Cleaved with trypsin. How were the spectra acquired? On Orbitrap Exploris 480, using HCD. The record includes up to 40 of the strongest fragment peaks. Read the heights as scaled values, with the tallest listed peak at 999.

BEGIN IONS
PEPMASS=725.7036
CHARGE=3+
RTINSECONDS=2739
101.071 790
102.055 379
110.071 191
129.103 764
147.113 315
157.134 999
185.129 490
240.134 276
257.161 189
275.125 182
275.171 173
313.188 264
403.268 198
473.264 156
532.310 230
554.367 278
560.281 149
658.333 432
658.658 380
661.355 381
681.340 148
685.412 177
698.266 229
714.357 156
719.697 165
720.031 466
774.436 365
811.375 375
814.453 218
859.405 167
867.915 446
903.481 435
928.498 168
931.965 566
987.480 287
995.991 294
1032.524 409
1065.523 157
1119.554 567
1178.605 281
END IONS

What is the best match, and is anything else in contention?
* ALQKIMENQSEELEEKQK (99%)

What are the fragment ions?
101.07 -> immonium Q, 102.06 -> immonium E, 129.10 -> y1-H2O, 147.11 -> y1, 157.13 -> a2, 185.13 -> b2, 257.16 -> y2-H2O, 275.17 -> y2, 313.19 -> b3, 403.27 -> y3, 532.31 -> y4, 554.37 -> b5, 560.28 -> y9^2, 661.36 -> y5, 685.41 -> b6, 719.70 -> prec-H2O^3, 720.03 -> prec-NH3^3, 774.44 -> y6, 811.38 -> y13^2, 814.45 -> b7, 859.41 -> y14-NH3^2, 867.92 -> y14^2, 903.48 -> y7, 928.50 -> b8, 931.97 -> y15^2, 987.48 -> y16-NH3^2, 995.99 -> y16^2, 1032.52 -> y8, 1119.55 -> y9